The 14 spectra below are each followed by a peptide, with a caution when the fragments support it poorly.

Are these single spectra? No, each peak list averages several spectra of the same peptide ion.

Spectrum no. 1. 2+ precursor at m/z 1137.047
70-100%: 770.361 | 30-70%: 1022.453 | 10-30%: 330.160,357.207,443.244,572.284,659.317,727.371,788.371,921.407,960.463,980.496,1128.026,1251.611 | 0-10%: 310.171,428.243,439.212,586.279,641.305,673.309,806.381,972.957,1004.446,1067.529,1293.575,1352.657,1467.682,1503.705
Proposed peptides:
- SEILESFDTPSSPIPSFEYK, very high, 99%
Explained intensity: 84%
Explained peaks: 310.171 -> y2; 330.160 -> b3; 439.212 -> y3; 443.244 -> b4; 572.284 -> b5; 586.279 -> y4; 641.305 -> b6-H2O; 659.317 -> b6; 673.309 -> y5; 770.361 -> y6; 788.371 -> b7-H2O; 806.381 -> b7; 921.407 -> b8; 980.496 -> y8; 1004.446 -> b9-H2O; 1022.453 -> b9; 1067.529 -> y9; 1128.026 -> parent-H2O^2+; 1251.611 -> y11; 1293.575 -> b12; 1352.657 -> y12; 1467.682 -> y13; 1503.705 -> b14

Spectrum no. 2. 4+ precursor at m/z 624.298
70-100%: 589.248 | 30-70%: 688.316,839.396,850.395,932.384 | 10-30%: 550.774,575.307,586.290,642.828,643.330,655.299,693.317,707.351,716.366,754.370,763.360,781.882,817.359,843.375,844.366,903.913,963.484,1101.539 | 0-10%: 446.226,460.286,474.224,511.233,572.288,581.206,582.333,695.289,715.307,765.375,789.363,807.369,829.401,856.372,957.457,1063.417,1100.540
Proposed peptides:
- RESTDVEDMFLAHISGMDTLAR, very high, 99%
Explained intensity: 77%
Explained peaks: 446.226 -> a4; 460.286 -> y4; 474.224 -> b4; 511.233 -> b13^3+; 550.774 -> y10^2+; 575.307 -> y5; 586.290 -> y11^2+; 589.248 -> b5; 642.828 -> y12^2+; 643.330 -> y12^2+ iso1; 688.316 -> b6; 707.351 -> y13-H2O^2+; 716.366 -> y13^2+; 763.360 -> y7; 781.882 -> y14^2+; 789.363 -> a7; 817.359 -> b7; 839.396 -> y15^2+; 850.395 -> y8; 903.913 -> y16^2+; 932.384 -> b8; 963.484 -> y9; 1063.417 -> b9; 1100.540 -> y10

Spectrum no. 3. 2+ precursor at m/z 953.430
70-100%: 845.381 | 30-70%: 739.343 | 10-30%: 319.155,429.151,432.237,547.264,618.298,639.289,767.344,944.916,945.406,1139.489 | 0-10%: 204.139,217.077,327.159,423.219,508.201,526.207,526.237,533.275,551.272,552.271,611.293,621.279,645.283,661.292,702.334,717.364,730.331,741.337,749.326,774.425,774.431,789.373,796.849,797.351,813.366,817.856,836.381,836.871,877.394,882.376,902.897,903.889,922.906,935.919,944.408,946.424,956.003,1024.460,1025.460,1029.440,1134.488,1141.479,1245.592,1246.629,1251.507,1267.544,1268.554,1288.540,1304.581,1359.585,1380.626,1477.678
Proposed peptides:
- TDPDPLQDFC(cam)VADLN(deam)GK, very high, 99%
Explained intensity: 84%
Explained peaks: 217.077 -> b2; 319.155 -> y3; 423.219 -> internal-PDPL; 429.151 -> b4; 432.237 -> y4; 508.201 -> b5-H2O; 526.207 -> b5; 547.264 -> y5; 551.272 -> internal-PDPLQ; 611.293 -> a6; 618.298 -> y6; 621.279 -> b6-H2O; 639.289 -> b6; 717.364 -> y7; 730.331 -> y13-H2O^2+; 739.343 -> y13^2+; 749.326 -> b7-H2O; 767.344 -> b7; 796.849 -> y14^2+; 797.351 -> y14^2+ iso1; 836.381 -> y15-H2O^2+; 836.871 -> y15-NH3^2+; 845.381 -> y15^2+; 877.394 -> y8; 882.376 -> b8; 902.897 -> y16^2+; 944.408 -> parent-H2O^2+; 944.916 -> parent-NH3^2+; 945.406 -> parent-NH3^2+ iso1; 1024.460 -> y9; 1025.460 -> y9 iso1; 1029.440 -> b9; 1139.489 -> y10; 1267.544 -> y11; 1268.554 -> y11 iso1; 1288.540 -> b11; 1359.585 -> b12; 1380.626 -> y12; 1477.678 -> y13

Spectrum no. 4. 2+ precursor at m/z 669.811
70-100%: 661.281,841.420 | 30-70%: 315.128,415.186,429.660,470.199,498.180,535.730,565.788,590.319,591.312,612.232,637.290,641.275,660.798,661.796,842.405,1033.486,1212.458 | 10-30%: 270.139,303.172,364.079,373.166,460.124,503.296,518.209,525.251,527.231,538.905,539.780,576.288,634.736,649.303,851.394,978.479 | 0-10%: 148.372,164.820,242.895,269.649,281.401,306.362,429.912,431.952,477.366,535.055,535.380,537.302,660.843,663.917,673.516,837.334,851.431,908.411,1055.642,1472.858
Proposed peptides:
- SSDAHNHSSLQR, very high, 99%
Explained intensity: 42%
Explained peaks: 303.172 -> y2; 470.199 -> a5; 498.180 -> b5; 503.296 -> y4; 525.251 -> y9^2+; 590.319 -> y5; 591.312 -> y5 iso1; 612.232 -> b6; 660.798 -> parent-H2O^2+; 661.281 -> parent-NH3^2+; 841.420 -> y7; 978.479 -> y8

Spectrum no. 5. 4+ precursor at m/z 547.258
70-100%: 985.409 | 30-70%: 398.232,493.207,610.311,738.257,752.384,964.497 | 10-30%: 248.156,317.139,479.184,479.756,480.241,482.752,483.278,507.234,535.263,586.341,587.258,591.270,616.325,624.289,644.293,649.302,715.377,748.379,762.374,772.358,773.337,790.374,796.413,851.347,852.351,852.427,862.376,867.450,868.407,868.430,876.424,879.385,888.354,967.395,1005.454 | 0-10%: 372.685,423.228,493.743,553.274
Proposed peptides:
- SQTLAHETHPVPDEHGSDTK, high, 90%
Explained intensity: 34%
Explained peaks: 248.156 -> y2; 317.139 -> b3; 423.228 -> internal-TLAH; 479.184 -> internal-PDEH; 493.207 -> y9^2+; 507.234 -> y5; 591.270 -> y11^2+; 644.293 -> y6; 773.337 -> y7; 868.407 -> b8; 888.354 -> y8; 967.395 -> y9-H2O; 985.409 -> y9; 1005.454 -> b9

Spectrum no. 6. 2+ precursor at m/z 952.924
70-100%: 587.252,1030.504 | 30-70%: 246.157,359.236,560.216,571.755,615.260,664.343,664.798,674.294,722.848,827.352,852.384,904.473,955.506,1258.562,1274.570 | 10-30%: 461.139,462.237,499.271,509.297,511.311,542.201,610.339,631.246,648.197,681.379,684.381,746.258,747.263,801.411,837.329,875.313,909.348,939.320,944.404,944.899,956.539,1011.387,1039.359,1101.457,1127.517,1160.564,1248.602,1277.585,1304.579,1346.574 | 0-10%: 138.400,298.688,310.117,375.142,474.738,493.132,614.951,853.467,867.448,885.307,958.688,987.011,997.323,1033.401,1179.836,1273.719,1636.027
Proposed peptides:
- SDEEVADEYWANHIAR, very high, 99%
Explained intensity: 42%
Explained peaks: 246.157 -> y2; 359.236 -> y3; 461.139 -> b4; 542.201 -> b5-H2O; 560.216 -> b5; 571.755 -> y9-NH3^2+; 610.339 -> y5; 631.246 -> b6; 664.343 -> y6-NH3; 664.798 -> y11-NH3^2+; 681.379 -> y6; 722.848 -> y12^2+; 746.258 -> b7; 867.448 -> y7; 875.313 -> b8; 944.404 -> parent-NH3^2+; 944.899 -> parent-NH3^2+ iso1; 1030.504 -> y8; 1274.570 -> y10

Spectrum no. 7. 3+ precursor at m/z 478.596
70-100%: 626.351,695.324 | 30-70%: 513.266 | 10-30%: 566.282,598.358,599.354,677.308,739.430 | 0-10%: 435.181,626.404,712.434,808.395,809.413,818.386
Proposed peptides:
- RIENLIEAFSNK, high, 90%
Explained intensity: 93%
Explained peaks: 435.181 -> internal-EAFS; 513.266 -> b4; 566.282 -> y5; 598.358 -> a5; 599.354 -> a5 iso1; 626.351 -> b5; 677.308 -> y6-H2O; 695.324 -> y6; 739.430 -> b6; 808.395 -> y7

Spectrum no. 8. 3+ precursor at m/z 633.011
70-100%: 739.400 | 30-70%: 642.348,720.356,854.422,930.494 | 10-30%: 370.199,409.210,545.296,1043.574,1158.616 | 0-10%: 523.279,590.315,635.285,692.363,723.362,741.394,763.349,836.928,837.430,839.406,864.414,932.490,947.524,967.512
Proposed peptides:
- SALHPDVPIIDPPAAIDR, high, 90%
Explained intensity: 89%
Explained peaks: 370.199 -> y7^2+; 409.210 -> b4; 545.296 -> y5; 642.348 -> y6; 692.363 -> a7; 720.356 -> b7; 739.400 -> y7; 854.422 -> y8; 930.494 -> b9; 967.512 -> y9; 1043.574 -> b10; 1158.616 -> b11

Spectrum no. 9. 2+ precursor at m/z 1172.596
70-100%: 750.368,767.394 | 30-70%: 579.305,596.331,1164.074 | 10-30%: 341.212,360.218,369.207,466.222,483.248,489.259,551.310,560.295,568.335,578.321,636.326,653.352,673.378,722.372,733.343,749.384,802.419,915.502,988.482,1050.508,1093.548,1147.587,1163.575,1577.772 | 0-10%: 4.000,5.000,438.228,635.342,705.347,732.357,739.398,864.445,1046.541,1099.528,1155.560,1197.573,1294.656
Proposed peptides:
- TGPINLGNPGEFTMLELAENVK, very high, 99%
Explained intensity: 89%
Explained peaks: 341.212 -> a4; 360.218 -> y3; 369.207 -> b4; 466.222 -> b5-NH3; 483.248 -> b5; 489.259 -> y4; 560.295 -> y5; 568.335 -> a6; 578.321 -> b6-H2O; 579.305 -> b6-NH3; 596.331 -> b6; 635.342 -> b7-H2O; 636.326 -> b7-NH3; 653.352 -> b7; 673.378 -> y6; 739.398 -> a8; 749.384 -> b8-H2O; 750.368 -> b8-NH3; 767.394 -> b8; 802.419 -> y7; 864.445 -> b9; 915.502 -> y8; 988.482 -> y18^2+; 1046.541 -> y9; 1050.508 -> b11; 1093.548 -> y20^2+; 1147.587 -> y10; 1163.575 -> parent-H2O^2+; 1164.074 -> parent-NH3^2+; 1197.573 -> b12; 1294.656 -> y11; 1577.772 -> y14

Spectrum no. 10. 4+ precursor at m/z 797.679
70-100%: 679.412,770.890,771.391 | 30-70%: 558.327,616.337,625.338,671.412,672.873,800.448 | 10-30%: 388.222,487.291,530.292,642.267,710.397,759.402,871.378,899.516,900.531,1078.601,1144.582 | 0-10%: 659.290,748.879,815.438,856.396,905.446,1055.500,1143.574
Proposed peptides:
- RLPVVNPATEATIGDIPAGTAEDVEIAVAAAR, high, 90%
Explained intensity: 84%
Organism: Zea mays
Explained peaks: 388.222 -> y4; 487.291 -> y5; 530.292 -> b10-H2O^2+; 558.327 -> y6; 616.337 -> b12-H2O^2+; 625.338 -> b12^2+; 671.412 -> y7; 672.873 -> b13-H2O^2+; 679.412 -> b6; 770.890 -> y16^2+; 771.391 -> y16^2+ iso1; 800.448 -> y8; 815.438 -> b16-H2O^2+; 899.516 -> y9; 900.531 -> y9 iso1; 1143.574 -> y11

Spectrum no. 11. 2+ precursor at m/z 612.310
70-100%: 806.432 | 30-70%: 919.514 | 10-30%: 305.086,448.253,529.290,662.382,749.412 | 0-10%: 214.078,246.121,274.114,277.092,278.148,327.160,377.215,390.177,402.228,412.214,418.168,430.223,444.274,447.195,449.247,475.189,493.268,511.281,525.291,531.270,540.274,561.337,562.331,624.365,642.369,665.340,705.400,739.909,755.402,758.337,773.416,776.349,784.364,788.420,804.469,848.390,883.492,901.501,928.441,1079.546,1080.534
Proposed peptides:
- SGC(cam)LGSTLAVMK, very high, 99%
Explained intensity: 78%
Organism: Zea mays
Explained peaks: 246.121 -> internal-C(cam)L-CO; 274.114 -> internal-C(cam)L; 277.092 -> a3; 278.148 -> y2; 305.086 -> b3; 377.215 -> y3; 390.177 -> a4; 418.168 -> b4; 447.195 -> a5; 448.253 -> y4; 475.189 -> b5; 531.270 -> y10-H2O^2+; 540.274 -> y10^2+; 561.337 -> y5; 562.331 -> y5 iso1; 662.382 -> y6; 749.412 -> y7; 758.337 -> b8-H2O; 776.349 -> b8; 788.420 -> y8-H2O; 806.432 -> y8; 901.501 -> y9-H2O; 919.514 -> y9; 928.441 -> b10-H2O; 1079.546 -> y10; 1080.534 -> y10 iso1

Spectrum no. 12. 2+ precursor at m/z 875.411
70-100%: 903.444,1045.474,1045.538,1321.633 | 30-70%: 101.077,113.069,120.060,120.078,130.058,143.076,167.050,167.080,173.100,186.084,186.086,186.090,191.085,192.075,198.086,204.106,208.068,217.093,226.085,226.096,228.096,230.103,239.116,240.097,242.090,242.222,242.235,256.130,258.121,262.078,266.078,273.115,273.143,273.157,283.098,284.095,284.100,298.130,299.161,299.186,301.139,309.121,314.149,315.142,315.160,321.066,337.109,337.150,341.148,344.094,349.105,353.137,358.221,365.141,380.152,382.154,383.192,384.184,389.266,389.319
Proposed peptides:
- RIFGDQDAAATTGNQQG, low, 60%
- something else, low, 40%
Explained peaks: 120.078 -> Imm-F; 186.086 -> y2-H2O; 204.106 -> y2; 314.149 -> y3-H2O; 315.142 -> y3-NH3; 389.266 -> a3; 903.444 -> b8; 1045.474 -> b10

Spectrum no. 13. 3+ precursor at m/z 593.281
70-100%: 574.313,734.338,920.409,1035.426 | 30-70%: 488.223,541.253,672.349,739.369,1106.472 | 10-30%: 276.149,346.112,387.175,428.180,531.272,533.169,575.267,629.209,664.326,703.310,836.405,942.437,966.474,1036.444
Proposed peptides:
- SAIDTALADGEC(cam)NALEK, very high, 99%
Explained intensity: 75%
Explained peaks: 276.149 -> y2; 346.112 -> internal-C(cam)NA; 387.175 -> b4; 488.223 -> b5; 541.253 -> b6-H2O; 574.313 -> y5; 672.349 -> b7; 734.338 -> y6; 920.409 -> y8; 1035.426 -> y9; 1036.444 -> y9 iso1; 1106.472 -> y10

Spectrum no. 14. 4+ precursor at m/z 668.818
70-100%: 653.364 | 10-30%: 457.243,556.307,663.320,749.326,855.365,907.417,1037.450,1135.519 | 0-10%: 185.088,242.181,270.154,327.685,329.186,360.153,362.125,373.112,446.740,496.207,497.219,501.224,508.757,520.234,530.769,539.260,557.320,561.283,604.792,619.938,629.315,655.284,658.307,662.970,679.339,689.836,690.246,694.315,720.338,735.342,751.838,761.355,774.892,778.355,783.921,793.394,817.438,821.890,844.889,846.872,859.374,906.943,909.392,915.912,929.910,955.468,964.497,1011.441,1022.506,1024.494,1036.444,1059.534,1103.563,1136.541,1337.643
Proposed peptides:
- RPLHSAATGMWEC(cam)PDFYPVGAPGR, high, 90%
Explained intensity: 42%
Explained peaks: 270.154 -> y6-NH3^2+; 329.186 -> y3; 360.153 -> internal-PDF; 373.112 -> internal-C(cam)PD; 457.243 -> y5; 530.769 -> y10-H2O^2+; 556.307 -> y6; 604.792 -> b11^2+; 653.364 -> y7; 749.326 -> b13^2+; 817.438 -> b8-NH3; 846.872 -> b15-NH3^2+; 855.365 -> b15^2+; 1022.506 -> b10; 1337.643 -> b12

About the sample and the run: Taxon: Zea mays. Fragment ions were generated by CID.